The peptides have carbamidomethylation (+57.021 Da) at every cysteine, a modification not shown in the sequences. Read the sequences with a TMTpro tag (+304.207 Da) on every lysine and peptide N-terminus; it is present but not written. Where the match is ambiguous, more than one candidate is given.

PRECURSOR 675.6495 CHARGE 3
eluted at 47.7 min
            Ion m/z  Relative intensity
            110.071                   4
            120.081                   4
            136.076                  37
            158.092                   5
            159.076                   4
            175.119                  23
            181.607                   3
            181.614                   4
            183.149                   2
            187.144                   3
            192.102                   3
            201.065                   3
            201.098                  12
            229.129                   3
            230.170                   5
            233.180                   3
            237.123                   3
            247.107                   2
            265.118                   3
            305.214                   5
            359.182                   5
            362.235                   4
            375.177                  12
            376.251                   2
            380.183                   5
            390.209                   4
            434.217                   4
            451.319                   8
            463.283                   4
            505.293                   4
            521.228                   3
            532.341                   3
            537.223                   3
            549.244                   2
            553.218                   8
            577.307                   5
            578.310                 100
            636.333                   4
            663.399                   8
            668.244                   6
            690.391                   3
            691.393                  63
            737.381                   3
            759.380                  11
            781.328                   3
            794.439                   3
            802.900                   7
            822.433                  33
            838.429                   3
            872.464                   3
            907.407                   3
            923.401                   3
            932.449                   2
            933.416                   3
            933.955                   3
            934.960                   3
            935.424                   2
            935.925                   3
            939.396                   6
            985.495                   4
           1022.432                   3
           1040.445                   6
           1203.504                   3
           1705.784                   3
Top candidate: GTDIMYTGTLDCW[Dioxidation]R
Match confidence: 90%
Precursor error: -1.8 ppm | Protein: ADP/ATP translocase 2 (SLC25A5, P05141) | Measured neutral mass: 2023.927 Da | Residues the ladder does not order: G8-T9, C12-W13
What each peak is:
136.076,imm. Y
158.092,y_1-NH3
159.076,internal TG
175.119,y_1
237.123,internal YT-CO
247.107,internal YT-H2O
265.118,internal YT
305.214,intact tag
362.235,b_1
375.177,y_2-H2O
463.283,b_2
553.218,y_3
578.310,b_3
663.399,a_4
668.244,y_4
691.393,b_4
781.328,y_5
794.439,a_5
822.433,b_5
939.396,y_7
985.495,b_6
1022.432,y_8-H2O
1040.445,y_8
1203.504,y_9

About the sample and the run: This sample is of Homo sapiens origin. Digestion of the proteins employed trypsin. Fragmentation: HCD; instrument: Orbitrap Eclipse.